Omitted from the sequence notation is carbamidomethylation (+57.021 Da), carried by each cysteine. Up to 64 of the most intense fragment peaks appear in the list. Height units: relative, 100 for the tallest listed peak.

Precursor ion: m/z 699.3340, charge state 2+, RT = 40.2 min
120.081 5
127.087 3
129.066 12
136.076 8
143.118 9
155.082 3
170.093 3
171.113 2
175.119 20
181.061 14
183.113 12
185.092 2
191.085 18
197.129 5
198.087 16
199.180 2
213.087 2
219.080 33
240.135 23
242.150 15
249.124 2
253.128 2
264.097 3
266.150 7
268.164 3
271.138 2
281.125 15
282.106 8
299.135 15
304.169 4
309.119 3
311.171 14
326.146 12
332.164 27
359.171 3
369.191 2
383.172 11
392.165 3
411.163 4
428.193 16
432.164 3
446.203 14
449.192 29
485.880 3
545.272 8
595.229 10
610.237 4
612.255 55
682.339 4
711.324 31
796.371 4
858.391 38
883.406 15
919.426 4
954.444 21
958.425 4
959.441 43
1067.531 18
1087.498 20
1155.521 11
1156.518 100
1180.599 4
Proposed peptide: no reliable match
Precursor neutral mass: 1396.653 Da

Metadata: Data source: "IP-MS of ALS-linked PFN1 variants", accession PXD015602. Derived from Homo sapiens. The peptides result from digestion with trypsin. Mass spectrometer: Q Exactive. Fragmentation method: HCD.